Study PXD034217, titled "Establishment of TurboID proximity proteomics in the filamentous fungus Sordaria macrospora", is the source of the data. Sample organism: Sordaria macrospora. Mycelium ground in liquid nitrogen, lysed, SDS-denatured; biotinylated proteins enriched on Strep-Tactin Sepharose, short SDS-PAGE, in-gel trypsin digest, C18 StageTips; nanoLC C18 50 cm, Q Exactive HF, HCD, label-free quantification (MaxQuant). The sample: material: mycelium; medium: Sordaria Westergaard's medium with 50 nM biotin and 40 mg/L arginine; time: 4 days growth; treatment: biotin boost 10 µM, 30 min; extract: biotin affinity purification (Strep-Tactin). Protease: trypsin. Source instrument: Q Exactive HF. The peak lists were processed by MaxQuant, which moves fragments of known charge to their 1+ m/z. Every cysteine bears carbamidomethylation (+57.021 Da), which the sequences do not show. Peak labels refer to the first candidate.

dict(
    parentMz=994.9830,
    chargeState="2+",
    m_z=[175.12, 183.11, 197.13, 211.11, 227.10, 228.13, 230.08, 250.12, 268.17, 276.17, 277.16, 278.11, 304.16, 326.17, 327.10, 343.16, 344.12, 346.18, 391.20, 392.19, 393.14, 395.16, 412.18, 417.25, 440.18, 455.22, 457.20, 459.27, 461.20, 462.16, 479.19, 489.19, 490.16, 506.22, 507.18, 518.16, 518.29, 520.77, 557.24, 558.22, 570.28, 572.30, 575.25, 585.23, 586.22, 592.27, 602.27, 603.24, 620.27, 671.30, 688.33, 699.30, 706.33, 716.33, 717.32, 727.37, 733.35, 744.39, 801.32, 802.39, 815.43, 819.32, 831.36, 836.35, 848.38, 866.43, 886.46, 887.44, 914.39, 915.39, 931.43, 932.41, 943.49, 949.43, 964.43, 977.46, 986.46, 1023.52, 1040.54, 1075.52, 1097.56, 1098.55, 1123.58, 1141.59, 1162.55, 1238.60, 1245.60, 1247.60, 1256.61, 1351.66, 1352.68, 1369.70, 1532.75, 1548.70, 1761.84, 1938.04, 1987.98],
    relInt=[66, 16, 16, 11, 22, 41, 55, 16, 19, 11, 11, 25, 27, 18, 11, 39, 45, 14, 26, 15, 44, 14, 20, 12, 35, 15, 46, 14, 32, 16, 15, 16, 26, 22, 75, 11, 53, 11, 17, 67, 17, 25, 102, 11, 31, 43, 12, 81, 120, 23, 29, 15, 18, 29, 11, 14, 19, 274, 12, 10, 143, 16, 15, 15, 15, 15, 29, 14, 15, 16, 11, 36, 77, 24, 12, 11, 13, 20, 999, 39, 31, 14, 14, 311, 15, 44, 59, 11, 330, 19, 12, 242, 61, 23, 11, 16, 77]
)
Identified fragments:
- y1 +R, 175.12
- y2 +E, 304.16
- y3 +I, 417.25
- y4 +T, 518.29
- y6 +PE, 744.39
- y7 +A, 815.43
- y8 +A, 886.46
- y9 +G, 943.49
- y10 +P, 1040.54
- y10^2+, 520.77
- y11 +T, 1141.59
- y12 +D, 1256.61
- y13 +L, 1369.70
- y14 +Y, 1532.75
- y16 +DN, 1761.84
- b2 +LN, 228.13
- b3 +D, 343.16
- b4 +N, 457.20
- b5 +Y, 620.27
- b6 +L, 733.35
- b7 +D, 848.38
- b8 +T, 949.43
- y6-NH3, 727.37
- y10-NH3, 1023.52
- y11-H2O, 1123.58
- y12-H2O, 1238.60
- y13-NH3, 1352.68
- b2-NH3, 211.11
- b4-NH3, 440.18
- b5-NH3, 603.24
- b6-NH3, 716.33
- b7-NH3, 831.36
- b8-NH3, 932.41
- a5, 592.27
- internal PE, 227.10
- internal ND, 230.08
- internal NY-CO, 250.12
- internal YL, 277.16
- internal NY, 278.11
- internal NDN, 344.12
- internal NYL, 391.20
- internal DNY, 393.14
- internal DNYL, 506.22
- internal NDNY, 507.18
Best match: LNDNYLDTPGAAPETIER
How sure: very strong, 99%
Close rivals: -
Modified residues: none; Share of listed intensity explained: 76%; Bond coverage: 15 of 17; Protein: Rab GDP dissociation inhibitor (SMACR_01701, A0A8S9A132); Residues: 203-220; Taxon: Sordaria macrospora; Peptide ends: one end was not made by the enzyme; Stretches of unproven order: L1-N2, P13-E14